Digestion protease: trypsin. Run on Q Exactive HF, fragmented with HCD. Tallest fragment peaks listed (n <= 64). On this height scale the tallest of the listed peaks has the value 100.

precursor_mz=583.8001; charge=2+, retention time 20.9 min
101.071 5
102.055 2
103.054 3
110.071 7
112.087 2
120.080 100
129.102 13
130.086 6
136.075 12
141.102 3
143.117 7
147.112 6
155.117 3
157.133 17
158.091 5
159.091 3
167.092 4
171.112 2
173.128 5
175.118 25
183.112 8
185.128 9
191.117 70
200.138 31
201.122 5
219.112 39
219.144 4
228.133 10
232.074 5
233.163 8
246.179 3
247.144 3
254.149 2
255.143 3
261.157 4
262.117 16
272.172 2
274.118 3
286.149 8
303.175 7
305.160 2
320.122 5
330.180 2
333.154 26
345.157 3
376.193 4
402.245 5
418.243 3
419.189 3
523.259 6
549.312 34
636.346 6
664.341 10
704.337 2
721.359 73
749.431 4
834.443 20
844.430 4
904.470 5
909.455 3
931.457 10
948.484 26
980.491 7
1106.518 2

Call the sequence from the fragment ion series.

Charge 2+ and m/z 583.8001 put the neutral mass of the precursor at 1165.586 Da.

From the C-terminus, the y series, with water plus one proton (19.018) as its origin:
y1 175.118: +156.100 = R
y2 303.175: +128.057 = Q
y3 402.245: +99.070 = V
y4 549.312: +147.067 = F
y5 664.341: +115.029 = D
y6 721.359: +57.018 = G
y7 834.443: +113.084 = L/I
y8 948.484: +114.041 = N
Delta mass, final y ion to intact peptide (MH+): 218.11 = a gap that fits A + F (order open)

b series, reading in from the N-terminus, initial value a proton (1.007):
b2 219.112: +218.105 = a gap that fits A + F (order open)
b3 333.154: +114.042 = N

Reading, N- to C-terminus: [218.105]NLGDFVQR (unresolved stretches are given as masses). Each L may be isoleucine.

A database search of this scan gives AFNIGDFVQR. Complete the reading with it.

- AF: calculated 218.106, observed 218.105
The peptide's calculated mass is 1165.588 Da.

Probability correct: 99%
Peaks accounted for: 175.118 -> y(1), 303.175 -> y(2), 402.245 -> y(3), 549.312 -> y(4), 664.341 -> y(5), 721.359 -> y(6), 834.443 -> y(7), 948.484 -> y(8), 219.112 -> b(2), 333.154 -> b(3), 158.091 -> y(1)-NH3, 286.149 -> y(2)-NH3, 704.337 -> y(6)-NH3, 931.457 -> y(8)-NH3, 191.117 -> a(2), 305.160 -> a(3), 143.117 -> int. IG-CO, 171.112 -> int. IG, 200.138 -> int. NI-CO, 228.133 -> int. NI, 247.144 -> int. FV, 262.117 -> int. FN, 320.122 -> int. GDF, 419.189 -> int. GDFV, 101.071 -> imm. Q, 112.087 -> imm. R-NH3, 120.080 -> imm. F